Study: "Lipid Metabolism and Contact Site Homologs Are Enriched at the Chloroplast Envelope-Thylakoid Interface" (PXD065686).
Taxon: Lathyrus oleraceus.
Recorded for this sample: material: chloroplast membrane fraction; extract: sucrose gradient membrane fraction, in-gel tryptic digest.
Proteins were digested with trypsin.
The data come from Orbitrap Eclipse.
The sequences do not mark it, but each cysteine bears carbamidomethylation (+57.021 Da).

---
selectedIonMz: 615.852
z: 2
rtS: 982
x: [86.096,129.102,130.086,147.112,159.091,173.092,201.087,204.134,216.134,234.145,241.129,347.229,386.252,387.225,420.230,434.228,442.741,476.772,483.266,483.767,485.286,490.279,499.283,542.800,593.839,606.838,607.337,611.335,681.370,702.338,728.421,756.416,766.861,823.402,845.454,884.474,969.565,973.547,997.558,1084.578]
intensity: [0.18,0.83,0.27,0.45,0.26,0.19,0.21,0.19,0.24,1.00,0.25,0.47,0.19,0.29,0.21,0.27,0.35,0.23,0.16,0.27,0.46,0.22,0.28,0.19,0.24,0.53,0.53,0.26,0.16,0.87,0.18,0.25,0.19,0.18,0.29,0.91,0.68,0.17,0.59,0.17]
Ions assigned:
147.11: y1
234.15: y2
347.23: y3
845.45: y7
973.55: y8
386.25: b3
756.42: b6
884.47: b7
442.74: b7^2
997.56: b8
499.28: b8^2
542.80: b9^2
129.10: y1-H2O
130.09: y1-NH3
216.13: y2-H2O
241.13: b2-NH3
434.23: b7-NH3^2
490.28: b8-H2O^2
728.42: a6
969.57: a8
607.34: parent-NH3^2
86.10: L/I immonium
159.09: W immonium
Best candidate: TRKPSWQISK (confidence 0.99)
Modifications: none
Calculated monoisotopic mass: 1229.6881 Da
Intensity explained: 65%
Bonds covered: 6 of 9
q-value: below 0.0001
Taxon: Pisum sativum
Measured neutral mass: 1229.689 Da